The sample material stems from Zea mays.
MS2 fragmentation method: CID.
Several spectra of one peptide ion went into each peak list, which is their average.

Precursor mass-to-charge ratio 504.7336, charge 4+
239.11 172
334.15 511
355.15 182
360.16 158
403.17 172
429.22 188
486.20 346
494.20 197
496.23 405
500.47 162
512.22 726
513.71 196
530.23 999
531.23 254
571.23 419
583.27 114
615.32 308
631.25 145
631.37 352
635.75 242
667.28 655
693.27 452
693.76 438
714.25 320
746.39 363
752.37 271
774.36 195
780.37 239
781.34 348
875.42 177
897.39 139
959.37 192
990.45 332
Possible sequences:
1. HGAYTHLMDDEDKENLK	0.90
Chemical formula: C85H130N24O31S; Explained intensity: 74%; Bonds covered: 7 of 16; Residues the ladder does not order: H1-T5, M8-D9, K13-K17
Ion assignments:
239.11 → TH internal
334.15 → b6++
360.16 → LMD internal
429.22 → y7-H2O++
496.23 → y12+++
500.47 → prec-NH3++++
512.22 → b5-H2O
513.71 → b9++
530.23 → b5
531.23 → b5 M+1
571.23 → b10++
631.37 → y5
635.75 → b11++
667.28 → b6
693.27 → b12++
693.76 → b12++ M+1
746.39 → y6
752.37 → a7
780.37 → b7
875.42 → y7
990.45 → y8